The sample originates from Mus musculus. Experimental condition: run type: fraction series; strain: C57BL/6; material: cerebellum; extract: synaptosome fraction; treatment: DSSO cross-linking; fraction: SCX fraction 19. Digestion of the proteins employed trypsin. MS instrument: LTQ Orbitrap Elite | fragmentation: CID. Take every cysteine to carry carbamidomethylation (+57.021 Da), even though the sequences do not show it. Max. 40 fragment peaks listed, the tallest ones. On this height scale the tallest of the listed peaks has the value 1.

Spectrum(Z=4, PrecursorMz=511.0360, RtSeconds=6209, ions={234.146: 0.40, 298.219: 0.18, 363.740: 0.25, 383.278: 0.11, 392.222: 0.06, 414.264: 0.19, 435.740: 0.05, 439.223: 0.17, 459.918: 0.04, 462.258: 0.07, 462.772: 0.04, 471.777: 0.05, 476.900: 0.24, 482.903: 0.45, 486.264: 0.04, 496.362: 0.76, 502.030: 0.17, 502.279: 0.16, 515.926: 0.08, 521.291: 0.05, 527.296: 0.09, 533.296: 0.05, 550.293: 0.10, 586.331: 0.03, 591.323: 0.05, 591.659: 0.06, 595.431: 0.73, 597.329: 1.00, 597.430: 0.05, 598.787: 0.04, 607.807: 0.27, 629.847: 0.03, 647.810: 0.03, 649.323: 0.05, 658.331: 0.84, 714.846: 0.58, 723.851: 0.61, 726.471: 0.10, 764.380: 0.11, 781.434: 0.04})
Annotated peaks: 234.146 y2, 298.219 b5^2, 363.740 b6^2, 383.278 b3, 392.222 y7^2, 414.264 b7^2, 435.740 y8^2, 439.223 y12^3, 462.258 y4, 462.772 b8-H2O^2, 471.777 b8^2, 482.903 y13^3, 486.264 y9^2, 496.362 b4, 515.926 y14^3, 527.296 b14^3, 533.296 y5, 550.293 y10^2, 586.331 b10^2, 595.431 b5, 607.807 y11^2, 629.847 b11^2, 649.323 y12-H2O^2, 658.331 y12^2, 714.846 y13-H2O^2, 723.851 y13^2, 726.471 b6, 764.380 y14-H2O^2, 781.434 b14-H2O^2
ID: RLLLVMTDQTSHLALDSK 99%
Mods: none
Molecular formula: C88H153N25O28S
Share of listed intensity explained: 78%
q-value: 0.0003
Residues the ladder does not order: R1-L3, H12-L13, L15-D16, S17-K18